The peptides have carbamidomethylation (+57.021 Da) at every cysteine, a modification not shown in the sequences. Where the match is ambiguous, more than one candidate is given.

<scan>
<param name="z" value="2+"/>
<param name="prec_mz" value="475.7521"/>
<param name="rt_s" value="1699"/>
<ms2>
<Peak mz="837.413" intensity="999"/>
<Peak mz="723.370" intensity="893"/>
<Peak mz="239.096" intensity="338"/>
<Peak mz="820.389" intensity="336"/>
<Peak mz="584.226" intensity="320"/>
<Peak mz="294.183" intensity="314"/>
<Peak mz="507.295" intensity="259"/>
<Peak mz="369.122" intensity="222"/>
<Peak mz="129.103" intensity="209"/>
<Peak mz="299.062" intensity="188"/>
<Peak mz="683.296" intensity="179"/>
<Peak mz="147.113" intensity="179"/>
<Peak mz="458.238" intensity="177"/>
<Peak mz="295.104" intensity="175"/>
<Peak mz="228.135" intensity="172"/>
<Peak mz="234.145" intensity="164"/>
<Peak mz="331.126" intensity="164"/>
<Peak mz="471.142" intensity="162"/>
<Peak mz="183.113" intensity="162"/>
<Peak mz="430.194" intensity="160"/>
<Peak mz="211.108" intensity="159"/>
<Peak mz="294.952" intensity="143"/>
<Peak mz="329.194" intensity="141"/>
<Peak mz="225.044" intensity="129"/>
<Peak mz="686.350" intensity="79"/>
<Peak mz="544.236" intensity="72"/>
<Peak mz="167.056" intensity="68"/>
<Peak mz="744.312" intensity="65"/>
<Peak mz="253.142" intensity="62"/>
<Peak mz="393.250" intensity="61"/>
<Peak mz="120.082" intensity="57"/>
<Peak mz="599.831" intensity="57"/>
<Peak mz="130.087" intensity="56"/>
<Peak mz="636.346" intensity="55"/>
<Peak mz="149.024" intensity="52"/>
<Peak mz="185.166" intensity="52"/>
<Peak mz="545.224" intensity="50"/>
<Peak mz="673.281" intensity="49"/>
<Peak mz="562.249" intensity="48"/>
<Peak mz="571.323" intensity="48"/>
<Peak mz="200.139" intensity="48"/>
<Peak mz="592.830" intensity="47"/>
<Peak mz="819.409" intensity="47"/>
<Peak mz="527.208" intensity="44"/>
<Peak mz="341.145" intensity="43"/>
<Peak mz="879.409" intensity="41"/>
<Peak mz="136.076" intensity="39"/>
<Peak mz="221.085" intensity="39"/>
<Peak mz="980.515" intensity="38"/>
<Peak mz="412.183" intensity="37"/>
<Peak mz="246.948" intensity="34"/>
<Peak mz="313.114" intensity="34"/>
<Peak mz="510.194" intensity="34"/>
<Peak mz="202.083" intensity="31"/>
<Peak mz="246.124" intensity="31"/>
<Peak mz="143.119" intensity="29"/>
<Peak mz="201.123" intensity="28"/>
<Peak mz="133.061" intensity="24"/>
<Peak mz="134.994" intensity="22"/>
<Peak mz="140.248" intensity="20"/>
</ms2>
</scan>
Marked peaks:
120.082,imm F
129.103,y1-18
130.087,y1-17
147.113,y1
200.139,a2
202.083,int(NS)
211.108,b2-17
228.135,b2
294.183,y2
313.114,int(NSE-18)
331.126,int(NSE)
393.250,y3
430.194,int(SENV)
507.295,y4
723.370,y6
819.409,y7-18
820.389,y7-17
837.413,y7
Top candidate: INSENVFK (very high, 99%)
Modifications: none | Calculated mass: 949.4869 Da | Error: +2.9 ppm | Explained intensity: 52% | Backbone bonds with an ion: 6 of 7 | Protein: Replication factor C subunit 2 (RFC2, P35250) | Protein positions: 246-253 | Precursor neutral mass: 949.490 Da

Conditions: The sample analysed here came from Homo sapiens. Fragmentation method: HCD.